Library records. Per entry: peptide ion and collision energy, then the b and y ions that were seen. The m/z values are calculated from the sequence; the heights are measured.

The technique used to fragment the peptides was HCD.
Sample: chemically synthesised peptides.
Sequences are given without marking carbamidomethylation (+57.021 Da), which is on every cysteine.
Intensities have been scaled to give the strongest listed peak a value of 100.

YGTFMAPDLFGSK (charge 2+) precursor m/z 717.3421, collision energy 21
147.113 2 y1
221.092 10 b2
291.166 8 y3
322.140 27 b3
438.235 6 y4
469.208 10 b4
551.319 4 y5
556.776 6 y10^2
600.249 17 b5
607.300 12 y11^2
671.286 23 b6
763.398 100 y7
834.436 94 y8
965.476 62 y9
1112.544 31 y10
1213.592 4 y11
1270.614 8 y12

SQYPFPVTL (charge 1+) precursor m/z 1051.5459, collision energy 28
216.098 21 b2
233.150 12 y2
332.218 1 y3
379.161 23 b3
429.271 100 y4
476.214 9 b4
576.339 9 y5
623.282 12 b5
673.392 80 y6
720.335 3 b6
819.404 14 b7
836.455 27 y7
920.451 4 b8

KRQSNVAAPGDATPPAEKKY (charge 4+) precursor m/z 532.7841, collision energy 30
182.081 3 y1
307.672 1 b5^2
310.176 4 y2
357.206 6 b6^2
368.205 8 y6^2
375.532 2 b11^3
392.725 9 b7^2
416.732 100 y7^2
425.219 10 y12^3
428.243 18 b8^2
432.893 6 b13^3
438.271 4 y3
448.898 1 y13^3
467.256 2 y8^2
476.770 1 b9^2
505.281 4 b10^2
562.794 38 b11^2
567.314 1 y4
588.798 1 y11^2
598.313 33 b12^2
614.337 2 b5
615.311 3 y18^3
637.325 13 y12^2
648.836 19 b13^2
672.843 3 y13^2
708.362 1 y14^2
713.405 2 b6
735.404 19 y6
784.442 4 b7
832.456 26 y7
855.480 13 b8

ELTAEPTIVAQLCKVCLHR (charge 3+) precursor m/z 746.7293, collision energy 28
175.119 4 y1
243.134 8 b2
344.182 3 b3
415.219 2 b4
544.261 4 b5
585.293 2 y4
642.837 5 y10^2
684.361 4 y5
692.371 7 y11^2
748.913 4 y12^2
799.437 2 y13^2
847.963 100 y14^2
912.485 19 y15^2
948.003 17 y16^2
972.487 4 y7
998.527 28 y17^2
1213.629 2 y9

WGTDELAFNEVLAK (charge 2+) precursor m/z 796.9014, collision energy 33
147.113 25 y1
218.150 36 y2
244.108 32 b2
331.234 43 y3
345.156 18 b3
430.302 22 y4
460.183 11 b4
559.345 11 y5
589.225 9 b5
673.388 31 y6
675.351 4 y12^2
702.309 7 b6
773.346 5 b7
820.456 60 y7
891.493 100 y8
920.415 5 b8
1004.578 53 y9
1133.620 23 y10
1163.500 4 b10
1248.647 21 y11
1262.569 2 b11
1349.695 17 y12
1406.716 29 y13

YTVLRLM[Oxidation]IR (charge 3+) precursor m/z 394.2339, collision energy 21
265.118 11 b2
352.715 3 y5^2
409.257 20 y6^2
458.792 100 y7^2
509.316 93 y8^2

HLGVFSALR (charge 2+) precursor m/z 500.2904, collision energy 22
175.119 3 y1
251.150 83 b2
308.172 3 b3
407.240 10 b4
431.761 1 y8^2
446.272 3 y4
554.309 2 b5
593.341 14 y5
692.409 5 y6
749.430 100 y7
825.462 2 b8
862.515 24 y8

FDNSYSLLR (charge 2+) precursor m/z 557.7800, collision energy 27
175.119 17 y1
263.103 69 b2
288.203 15 y2
377.146 16 b3
401.287 14 y3
426.732 4 y7^2
464.178 11 b4
488.319 69 y4
627.241 2 b5
651.382 66 y5
738.414 54 y6
852.457 100 y7
967.484 52 y8

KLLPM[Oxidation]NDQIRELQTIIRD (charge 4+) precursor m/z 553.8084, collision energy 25
134.045 48 y1
242.186 17 b2
258.661 4 y4^2
290.146 4 y2
300.183 9 b5^2
309.184 9 y5^2
355.270 70 b3
403.230 91 y3
414.718 9 b7^2
452.243 9 b11^3
452.323 13 b4
478.747 13 b8^2
516.314 35 y4
532.624 17 b13^3
535.289 22 b9^2
566.307 13 b14^3
572.328 17 y9^2
599.359 13 b5
617.362 100 y5
619.988 74 y15^3
628.870 35 y10^2
657.682 9 y16^3
677.861 35 b11^2
692.899 39 y11^2
713.401 9 b6
734.403 70 b12^2
745.420 9 y6
750.412 17 y12^2
798.432 39 b13^2
807.434 22 y13^2
828.428 9 b7
848.956 30 b14^2